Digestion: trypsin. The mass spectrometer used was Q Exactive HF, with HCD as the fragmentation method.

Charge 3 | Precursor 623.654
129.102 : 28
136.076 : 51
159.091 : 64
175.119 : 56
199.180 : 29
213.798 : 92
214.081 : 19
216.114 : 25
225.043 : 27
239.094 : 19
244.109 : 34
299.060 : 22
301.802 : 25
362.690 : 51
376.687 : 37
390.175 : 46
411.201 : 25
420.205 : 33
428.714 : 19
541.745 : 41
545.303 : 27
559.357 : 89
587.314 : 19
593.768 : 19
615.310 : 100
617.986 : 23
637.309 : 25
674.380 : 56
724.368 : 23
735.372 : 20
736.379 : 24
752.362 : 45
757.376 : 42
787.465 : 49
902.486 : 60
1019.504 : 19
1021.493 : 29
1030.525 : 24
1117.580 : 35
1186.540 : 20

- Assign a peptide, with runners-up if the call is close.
  1. LRDTEHSQDLDSALLR | 99%

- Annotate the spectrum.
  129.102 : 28 ?
136.076 : 51 ?
159.091 : 64 ?
175.119 : 56 y1
199.180 : 29 ?
213.798 : 92 ?
214.081 : 19 ?
216.114 : 25 ?
225.043 : 27 ?
239.094 : 19 ?
244.109 : 34 ?
299.060 : 22 ?
301.802 : 25 ?
362.690 : 51 ?
376.687 : 37 b6(2+)
390.175 : 46 ?
411.201 : 25 b7-H2O(2+)
420.205 : 33 b7(2+)
428.714 : 19 ?
541.745 : 41 b9(2+)
545.303 : 27 ?
559.357 : 89 y5
587.314 : 19 a5
593.768 : 19 ?
615.310 : 100 b5
617.986 : 23 p-NH3(3+)
637.309 : 25 ?
674.380 : 56 y6
724.368 : 23 a6
735.372 : 20 ?
736.379 : 24 ?
752.362 : 45 b6
757.376 : 42 ?
787.465 : 49 y7
902.486 : 60 y8
1019.504 : 19 ?
1021.493 : 29 ?
1030.525 : 24 ?
1117.580 : 35 y10
1186.540 : 20 ?

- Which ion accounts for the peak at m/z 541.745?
  m/z 541.745 is b9(2+): the first 9 residues (LRDTEHSQD), charge 2+.

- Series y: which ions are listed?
  y1, y5, y6, y7, y8 and y10.

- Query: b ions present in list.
  b5, b6, b7 and b9.